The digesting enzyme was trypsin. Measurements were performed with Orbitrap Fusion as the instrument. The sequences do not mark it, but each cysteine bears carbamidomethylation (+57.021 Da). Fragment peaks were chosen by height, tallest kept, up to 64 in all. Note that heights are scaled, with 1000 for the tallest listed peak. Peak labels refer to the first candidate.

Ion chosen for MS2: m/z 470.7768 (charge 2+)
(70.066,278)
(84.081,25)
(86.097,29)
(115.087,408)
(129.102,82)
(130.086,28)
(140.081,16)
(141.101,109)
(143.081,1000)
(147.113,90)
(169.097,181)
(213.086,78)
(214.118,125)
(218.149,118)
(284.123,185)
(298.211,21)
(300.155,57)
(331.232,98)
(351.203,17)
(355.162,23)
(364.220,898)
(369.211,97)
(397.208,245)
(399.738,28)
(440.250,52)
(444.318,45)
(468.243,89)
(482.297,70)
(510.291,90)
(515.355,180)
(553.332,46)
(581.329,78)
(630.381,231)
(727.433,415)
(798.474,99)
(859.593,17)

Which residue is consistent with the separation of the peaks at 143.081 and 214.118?
The interval measures 71.037 and matches alanine (A), residue mass 71.037.

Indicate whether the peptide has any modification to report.
No modifications to list.

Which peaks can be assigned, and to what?
y1 147.113, y2 218.149, y3 331.232, y4 444.318, y5 515.355, y6 630.381, y7 727.433, y7 2+ 364.220, y8 798.474, y8 2+ 399.738, b2 143.081, b3 214.118, y1-H2O 129.102, y1-NH3 130.086, a2 115.087, int AP-CO 141.101, int AP 169.097, int PD 213.086, int APD 284.123, int ALI 298.211, int DAL 300.155, int AAPD 355.162, int PDAL 397.208, int PDALI 510.291, int PDALIA 581.329, imm(P) 70.066, imm(K-NH3) 84.081, imm(L/I) 86.097

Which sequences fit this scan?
{"AAAPDALIAK": "near certain, 99%"}